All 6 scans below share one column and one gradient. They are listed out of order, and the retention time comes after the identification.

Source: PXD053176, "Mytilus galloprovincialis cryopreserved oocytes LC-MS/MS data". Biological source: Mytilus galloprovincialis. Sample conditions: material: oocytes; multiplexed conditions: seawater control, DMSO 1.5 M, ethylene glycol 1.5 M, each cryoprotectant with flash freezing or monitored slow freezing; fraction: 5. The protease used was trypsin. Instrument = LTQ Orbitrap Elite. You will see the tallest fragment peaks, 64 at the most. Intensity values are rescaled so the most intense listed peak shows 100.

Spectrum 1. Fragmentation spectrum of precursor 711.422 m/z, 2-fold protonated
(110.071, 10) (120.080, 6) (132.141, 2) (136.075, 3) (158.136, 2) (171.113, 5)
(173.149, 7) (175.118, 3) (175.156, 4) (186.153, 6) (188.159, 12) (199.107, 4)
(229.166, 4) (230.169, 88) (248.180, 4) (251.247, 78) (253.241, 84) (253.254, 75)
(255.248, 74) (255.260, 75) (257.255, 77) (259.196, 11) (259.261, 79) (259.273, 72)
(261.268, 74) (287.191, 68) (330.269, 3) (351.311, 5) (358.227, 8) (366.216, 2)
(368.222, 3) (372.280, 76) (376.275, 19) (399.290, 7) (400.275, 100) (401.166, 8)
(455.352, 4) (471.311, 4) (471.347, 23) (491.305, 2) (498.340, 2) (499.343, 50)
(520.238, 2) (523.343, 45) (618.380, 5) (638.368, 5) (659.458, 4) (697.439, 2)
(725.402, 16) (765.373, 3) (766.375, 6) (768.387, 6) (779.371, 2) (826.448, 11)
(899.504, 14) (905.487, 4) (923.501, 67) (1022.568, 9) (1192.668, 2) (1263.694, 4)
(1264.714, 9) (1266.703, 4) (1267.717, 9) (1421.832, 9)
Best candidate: (+229.16)-GIVPTSDFK(+229.16)
Estimated confidence: firm
Competing matches: nothing close
Peak annotations: 400.275 -> b2, 230.169 -> intact tag, 372.280 -> a2, 287.191 -> b1, 923.501 -> y6, 499.343 -> b3, 523.343 -> y2, 471.347 -> a3, 376.275 -> y1, 725.402 -> y4, 899.504 -> b7, 259.196 -> a1, 826.448 -> y5, 1022.568 -> y7, 1421.832 -> parent, 401.166 -> int(PTSD), 120.080 -> imm(F), 638.368 -> y3, 905.487 -> y6-H2O, 697.439 -> b5
Elution time: 114.9 minutes

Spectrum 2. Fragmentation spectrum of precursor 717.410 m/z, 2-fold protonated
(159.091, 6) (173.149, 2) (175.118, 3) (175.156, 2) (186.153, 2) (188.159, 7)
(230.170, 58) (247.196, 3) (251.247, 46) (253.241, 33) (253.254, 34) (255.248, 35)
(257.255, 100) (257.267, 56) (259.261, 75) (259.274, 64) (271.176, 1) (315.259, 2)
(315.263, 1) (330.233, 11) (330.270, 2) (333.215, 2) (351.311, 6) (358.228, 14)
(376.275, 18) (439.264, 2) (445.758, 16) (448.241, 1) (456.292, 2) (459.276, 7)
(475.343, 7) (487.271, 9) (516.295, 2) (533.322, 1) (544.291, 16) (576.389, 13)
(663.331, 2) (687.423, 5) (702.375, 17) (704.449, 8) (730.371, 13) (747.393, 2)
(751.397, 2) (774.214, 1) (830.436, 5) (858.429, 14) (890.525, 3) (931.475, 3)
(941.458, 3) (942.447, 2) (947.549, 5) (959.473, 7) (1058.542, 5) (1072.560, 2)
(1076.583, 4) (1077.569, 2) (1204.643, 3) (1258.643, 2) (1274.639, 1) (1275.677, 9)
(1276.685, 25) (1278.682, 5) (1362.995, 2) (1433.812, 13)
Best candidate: (+229.16)-QEGWQTVK(+229.16)
Estimated confidence: firm
Competing matches: nothing close
Peak annotations: 230.170 -> intact tag, 376.275 -> y1, 702.375 -> a4, 544.291 -> b3, 858.429 -> b5, 358.228 -> b1, 730.371 -> b4, 1433.812 -> parent, 576.389 -> y3, 330.233 -> a1, 487.271 -> b2, 704.449 -> y4, 459.276 -> a2, 475.343 -> y2, 959.473 -> b6, 159.091 -> imm(W), 947.549 -> y6, 1058.542 -> b7, 687.423 -> y4-NH3, 830.436 -> a5, 1076.583 -> y7, 890.525 -> y5, 941.458 -> b6-H2O, 931.475 -> a6, 942.447 -> b6-NH3, 516.295 -> a3
Elution time: 92.3 minutes

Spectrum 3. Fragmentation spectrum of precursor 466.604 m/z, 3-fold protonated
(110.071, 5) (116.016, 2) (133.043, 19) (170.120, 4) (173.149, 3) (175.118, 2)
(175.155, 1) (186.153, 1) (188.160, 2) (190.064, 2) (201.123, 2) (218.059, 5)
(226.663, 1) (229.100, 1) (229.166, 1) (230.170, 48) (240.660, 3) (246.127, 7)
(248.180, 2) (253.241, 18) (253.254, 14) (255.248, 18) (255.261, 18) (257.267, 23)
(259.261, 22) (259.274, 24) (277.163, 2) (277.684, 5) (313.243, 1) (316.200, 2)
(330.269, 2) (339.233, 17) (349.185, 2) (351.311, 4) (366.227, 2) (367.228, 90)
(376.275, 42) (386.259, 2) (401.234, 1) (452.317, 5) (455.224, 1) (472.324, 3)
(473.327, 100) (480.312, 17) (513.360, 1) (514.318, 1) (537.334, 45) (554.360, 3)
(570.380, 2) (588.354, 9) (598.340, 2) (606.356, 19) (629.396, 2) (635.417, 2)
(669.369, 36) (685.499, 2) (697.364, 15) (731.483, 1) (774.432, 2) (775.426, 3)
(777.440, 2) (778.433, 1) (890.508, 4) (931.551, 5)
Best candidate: (+229.16)-HIGC(+57.02)IDPK(+229.16)
Estimated confidence: firm
Competing matches: nothing close
Peak annotations: 473.327 -> y2, 367.228 -> b1, 230.170 -> intact tag, 537.334 -> b3, 376.275 -> y1, 669.369 -> a4, 133.043 -> imm(C(cam)), 480.312 -> b2, 339.233 -> a1, 697.364 -> b4, 588.354 -> y3, 110.071 -> imm(H), 218.059 -> int(GC(+57.02)), 452.317 -> a2, 240.660 -> b2++, 190.064 -> int(GC(+57.02)-CO), 349.185 -> b4++
Elution time: 79.9 minutes

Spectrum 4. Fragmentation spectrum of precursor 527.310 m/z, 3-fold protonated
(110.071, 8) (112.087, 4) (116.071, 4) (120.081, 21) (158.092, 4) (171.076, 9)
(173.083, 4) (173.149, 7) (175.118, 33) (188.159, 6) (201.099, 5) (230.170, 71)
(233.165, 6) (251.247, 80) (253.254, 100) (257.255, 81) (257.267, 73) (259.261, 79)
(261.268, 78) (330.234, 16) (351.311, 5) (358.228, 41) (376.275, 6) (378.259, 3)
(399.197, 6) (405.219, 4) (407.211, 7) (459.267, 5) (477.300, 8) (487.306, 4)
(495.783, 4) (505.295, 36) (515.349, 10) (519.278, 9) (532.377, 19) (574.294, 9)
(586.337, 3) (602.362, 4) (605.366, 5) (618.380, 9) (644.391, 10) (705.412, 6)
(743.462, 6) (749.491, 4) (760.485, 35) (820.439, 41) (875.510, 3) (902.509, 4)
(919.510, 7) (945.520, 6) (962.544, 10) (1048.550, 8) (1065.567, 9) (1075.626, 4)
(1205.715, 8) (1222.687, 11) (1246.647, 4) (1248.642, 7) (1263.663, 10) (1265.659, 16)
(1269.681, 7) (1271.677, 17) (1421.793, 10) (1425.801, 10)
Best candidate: (+229.16)-QFLSDVEK(+229.16)R
Estimated confidence: firm
Competing matches: nothing close
Peak annotations: 230.170 -> intact tag, 358.228 -> b1, 820.439 -> b5, 505.295 -> b2, 760.485 -> y4, 175.118 -> y1, 120.081 -> imm(F), 532.377 -> y2, 330.234 -> a1, 1222.687 -> y8, 644.391 -> y3-NH3, 962.544 -> y6, 515.349 -> y2-NH3, 618.380 -> b3, 477.300 -> a2, 1048.550 -> b7, 919.510 -> b6, 945.520 -> y6-NH3, 705.412 -> b4, 743.462 -> y4-NH3, 1075.626 -> y7, 158.092 -> y1-NH3, 112.087 -> imm(R-NH3), 875.510 -> y5
Elution time: 97.5 minutes

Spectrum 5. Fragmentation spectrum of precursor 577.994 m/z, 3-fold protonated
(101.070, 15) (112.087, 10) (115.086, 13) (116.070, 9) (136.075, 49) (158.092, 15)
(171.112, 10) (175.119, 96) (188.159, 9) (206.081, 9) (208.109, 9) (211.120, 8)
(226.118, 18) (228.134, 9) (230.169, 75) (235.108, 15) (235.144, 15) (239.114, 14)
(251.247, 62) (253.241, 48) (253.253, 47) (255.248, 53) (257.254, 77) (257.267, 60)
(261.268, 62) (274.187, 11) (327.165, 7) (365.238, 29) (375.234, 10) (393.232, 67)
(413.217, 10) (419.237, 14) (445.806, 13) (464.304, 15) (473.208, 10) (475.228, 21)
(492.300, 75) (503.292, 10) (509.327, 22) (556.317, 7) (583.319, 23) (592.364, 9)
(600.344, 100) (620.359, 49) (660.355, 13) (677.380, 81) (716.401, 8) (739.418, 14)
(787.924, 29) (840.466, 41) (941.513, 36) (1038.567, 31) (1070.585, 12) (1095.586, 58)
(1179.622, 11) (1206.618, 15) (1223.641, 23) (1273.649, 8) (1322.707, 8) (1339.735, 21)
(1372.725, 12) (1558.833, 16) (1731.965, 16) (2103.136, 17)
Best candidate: (+229.16)-YVQGPTTRPQTVR
Estimated confidence: firm
Competing matches: nothing close
Peak annotations: 600.344 -> y5, 175.119 -> y1, 677.380 -> b4, 230.169 -> intact tag, 492.300 -> b2, 393.232 -> b1, 1095.586 -> y10-NH3, 620.359 -> b3, 136.075 -> imm(Y), 840.466 -> y7-NH3, 941.513 -> y8-NH3, 1038.567 -> y9-NH3, 365.238 -> a1, 583.319 -> y5-NH3, 1223.641 -> y11-NH3, 1339.735 -> y12, 226.118 -> int(PQ), 1731.965 -> parent, 101.070 -> imm(Q), 158.092 -> y1-NH3, 464.304 -> a2, 739.418 -> y6-NH3, 660.355 -> b4-NH3, 274.187 -> y2, 375.234 -> y3, 112.087 -> imm(R-NH3), 503.292 -> y4, 228.134 -> int(VQ), 592.364 -> a3, 1322.707 -> y12-NH3, 327.165 -> int(PQT)
Elution time: 68.0 minutes

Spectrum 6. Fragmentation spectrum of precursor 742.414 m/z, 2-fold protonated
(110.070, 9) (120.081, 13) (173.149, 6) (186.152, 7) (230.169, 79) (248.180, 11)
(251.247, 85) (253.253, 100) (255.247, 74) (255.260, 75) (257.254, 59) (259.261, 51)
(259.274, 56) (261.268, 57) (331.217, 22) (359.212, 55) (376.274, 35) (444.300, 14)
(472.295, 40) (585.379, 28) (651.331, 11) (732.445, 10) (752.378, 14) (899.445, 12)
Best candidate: (+229.16)-ELLFTC(+57.02)DK(+229.16)
Estimated confidence: firm
Competing matches: nothing close
Peak annotations: 230.169 -> intact tag, 359.212 -> b1, 472.295 -> b2, 376.274 -> y1, 585.379 -> b3, 331.217 -> a1, 444.300 -> a2, 752.378 -> y4, 120.081 -> imm(F), 899.445 -> y5, 651.331 -> y3, 732.445 -> b4
Elution time: 125.3 minutes